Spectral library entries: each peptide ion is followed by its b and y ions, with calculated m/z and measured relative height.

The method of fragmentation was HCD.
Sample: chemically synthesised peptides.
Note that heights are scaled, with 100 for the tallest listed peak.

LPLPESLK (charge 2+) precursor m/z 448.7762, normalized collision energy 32
m=573.324 h=100 [y5+]; m=211.144 h=35 [b2+]; m=392.234 h=27 [y7++]; m=147.113 h=23 [y1+]; m=686.408 h=22 [y6+]; m=783.461 h=22 [y7+]; m=260.197 h=20 [y2+]; m=347.229 h=10 [y3+]; m=287.166 h=6 [y5++]; m=476.271 h=2 [y4+]
m=324.228 h=2 [b3+]; m=637.356 h=2 [b6+]; m=343.708 h=1 [y6++]; m=550.324 h=1 [b5+]

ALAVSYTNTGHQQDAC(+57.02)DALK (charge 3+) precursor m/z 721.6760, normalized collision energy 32
m=185.128 h=100 [b2+]; m=256.166 h=82 [b3+]; m=904.897 h=58 [y16++]; m=147.113 h=35 [y1+]; m=779.849 h=26 [y14++]; m=954.431 h=22 [y17++]; m=989.950 h=21 [y18++]; m=677.329 h=18 [y6+]; m=260.197 h=18 [y2+]; m=729.326 h=17 [y13++]
m=792.356 h=17 [y7+]; m=331.234 h=15 [y3+]; m=861.381 h=15 [y15++]; m=1242.553 h=12 [y11+]; m=1048.473 h=10 [y9+]; m=920.414 h=10 [y8+]; m=593.269 h=9 [y10++]; m=1185.532 h=9 [y10+]; m=606.292 h=7 [y5+]; m=355.234 h=6 [b4+]
m=446.261 h=6 [y4+]; m=621.780 h=6 [y11++]; m=1343.601 h=5 [y12+]; m=1457.644 h=5 [y13+]; m=622.307 h=5 [b12++]

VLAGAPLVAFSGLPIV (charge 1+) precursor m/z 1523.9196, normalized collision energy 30
m=622.392 h=100 [b7+]; m=509.308 h=99 [b6+]; m=721.461 h=92 [b8+]; m=412.255 h=71 [b5+]; m=328.223 h=71 [y3+]; m=792.498 h=60 [b9+]; m=1083.620 h=33 [b12+]; m=341.218 h=25 [b4+]; m=1026.598 h=25 [b11+]

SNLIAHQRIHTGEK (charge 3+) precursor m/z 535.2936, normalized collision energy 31
m=588.815 h=100 [y10++]; m=645.357 h=89 [y11++]; m=202.082 h=66 [b2+]; m=701.899 h=64 [y12++]; m=553.297 h=31 [y9++]; m=315.166 h=24 [b3+]; m=764.405 h=19 [b7+]; m=636.346 h=11 [b6+]; m=636.352 h=11 [b11++]; m=434.225 h=10 [y4+]
m=147.113 h=8 [y1+]; m=758.921 h=6 [y13++]; m=729.384 h=6 [b13++]; m=484.767 h=6 [y8++]; m=968.527 h=6 [y8+]; m=571.283 h=5 [y5+]; m=333.177 h=5 [y3+]; m=684.367 h=3 [y6+]; m=840.469 h=3 [y7+]; m=420.738 h=1 [y7++]
m=428.250 h=1 [b4+]; m=460.757 h=1 [b8++]; m=1176.623 h=1 [y10+]; m=276.155 h=1 [y2+]; m=664.863 h=1 [b12++]

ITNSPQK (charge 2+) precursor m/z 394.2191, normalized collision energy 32
m=674.347 h=100 [y6+]; m=147.113 h=86 [y1+]; m=372.224 h=69 [y3+]; m=573.299 h=43 [y5+]; m=459.256 h=29 [y4+]; m=215.139 h=14 [b2+]; m=513.267 h=6 [b5+]; m=275.171 h=5 [y2+]

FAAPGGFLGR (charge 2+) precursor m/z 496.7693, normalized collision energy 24
m=352.198 h=100 [y7++]; m=703.389 h=59 [y7+]; m=219.113 h=46 [b2+]; m=387.716 h=44 [y8++]; m=290.150 h=21 [b3+]; m=774.426 h=13 [y8+]; m=606.336 h=9 [y6+]; m=845.463 h=3 [y9+]; m=549.314 h=3 [y5+]; m=345.224 h=1 [y3+]
m=232.140 h=1 [y2+]; m=492.293 h=1 [y4+]; m=387.203 h=1 [b4+]; m=444.224 h=1 [b5+]; m=501.246 h=1 [b6+]; m=423.235 h=1 [y9++]; m=175.119 h=1 [y1+]; m=761.398 h=1 [b8+]; m=648.314 h=1 [b7+]; m=303.672 h=1 [y6++]
m=818.420 h=1 [b9+]

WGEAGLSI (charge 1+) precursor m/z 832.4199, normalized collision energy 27
m=614.293 h=100 [b6+]; m=373.151 h=46 [b3+]; m=444.188 h=31 [b4+]; m=501.209 h=30 [b5+]; m=701.325 h=27 [b7+]; m=219.134 h=22 [y2+]; m=244.108 h=18 [b2+]; m=460.277 h=15 [y5+]; m=646.341 h=4 [y7+]; m=332.218 h=4 [y3+]

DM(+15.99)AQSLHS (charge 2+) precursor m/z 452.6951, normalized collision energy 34
m=243.109 h=100 [y2+]; m=106.050 h=93 [y1+]; m=642.321 h=68 [y6+]; m=263.070 h=56 [b2+]; m=443.225 h=30 [y4+]; m=571.283 h=18 [y5+]; m=334.107 h=12 [b3+]; m=356.193 h=12 [y3+]; m=662.281 h=4 [b6+]; m=286.145 h=3 [y5++]
m=462.165 h=3 [b4+]; m=395.182 h=3 [y7++]

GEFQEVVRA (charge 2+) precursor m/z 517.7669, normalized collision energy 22
m=424.735 h=100 [y7++]; m=573.336 h=46 [y5+]; m=246.156 h=31 [y2+]; m=444.293 h=27 [y4+]; m=701.394 h=25 [y6+]; m=187.071 h=24 [b2+]; m=345.224 h=23 [y3+]; m=473.243 h=23 [b8++]; m=848.462 h=17 [y7+]; m=334.140 h=15 [b3+]
m=351.201 h=8 [y6++]; m=462.198 h=8 [b4+]; m=591.241 h=7 [b5+]; m=789.378 h=6 [b7+]; m=690.309 h=6 [b6+]; m=489.256 h=2 [y8++]; m=945.479 h=1 [b8+]; m=222.650 h=1 [y4++]

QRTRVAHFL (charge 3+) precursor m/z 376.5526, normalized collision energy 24
m=425.244 h=100 [b7++]; m=498.778 h=21 [b8++]; m=279.170 h=10 [y2+]; m=132.102 h=3 [y1+]; m=416.229 h=2 [y3+]; m=356.714 h=2 [b6++]; m=271.662 h=1 [b4++]; m=712.421 h=1 [b6+]; m=422.245 h=1 [y7++]; m=586.335 h=1 [y5+]
m=285.167 h=1 [b2+]